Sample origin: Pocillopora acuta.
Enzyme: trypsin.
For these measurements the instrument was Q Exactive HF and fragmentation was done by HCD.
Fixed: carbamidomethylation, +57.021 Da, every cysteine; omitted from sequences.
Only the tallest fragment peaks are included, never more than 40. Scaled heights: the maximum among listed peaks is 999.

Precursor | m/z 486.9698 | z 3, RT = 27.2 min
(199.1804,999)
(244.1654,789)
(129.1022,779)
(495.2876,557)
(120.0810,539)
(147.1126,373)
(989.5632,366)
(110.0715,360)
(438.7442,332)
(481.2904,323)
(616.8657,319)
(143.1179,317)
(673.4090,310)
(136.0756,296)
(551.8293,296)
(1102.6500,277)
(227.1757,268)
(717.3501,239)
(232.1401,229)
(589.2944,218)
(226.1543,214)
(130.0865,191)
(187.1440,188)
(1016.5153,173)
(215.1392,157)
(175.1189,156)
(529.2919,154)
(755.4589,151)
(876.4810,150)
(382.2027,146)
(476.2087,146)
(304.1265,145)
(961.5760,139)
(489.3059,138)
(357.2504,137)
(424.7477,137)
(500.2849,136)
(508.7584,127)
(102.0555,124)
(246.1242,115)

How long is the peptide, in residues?
Residues: 12.

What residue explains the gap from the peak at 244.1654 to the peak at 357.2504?
It works out to 113.0850, which fits leucine or isoleucine (L/I) (residue mass 113.0841).

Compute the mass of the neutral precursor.
In daltons, 1457.888, from (m/z − 1.00728) × 3.

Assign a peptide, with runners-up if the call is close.
ILFRPQPHILPK (0.99)

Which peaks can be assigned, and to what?
147.1126 is y1, 244.1654 is y2, 357.2504 is y3, 616.8657 is y10 2+, 673.4090 is y11 2+, 227.1757 is b2, 755.4589 is b6, 989.5632 is b8, 495.2876 is b8 2+, 1102.6500 is b9, 551.8293 is b9 2+, 129.1022 is y1-H2O, 130.0865 is y1-NH3, 226.1543 is y2-H2O, 199.1804 is a2, 961.5760 is a8, 481.2904 is precursor-NH3 3+, 529.2919 is int FRPQ, 110.0715 is imm. H, 120.0810 is imm. F

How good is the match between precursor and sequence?
The expected m/z is 486.9696, making the error +0.3 ppm.

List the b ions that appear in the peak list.
b2, b6, b8 and b9.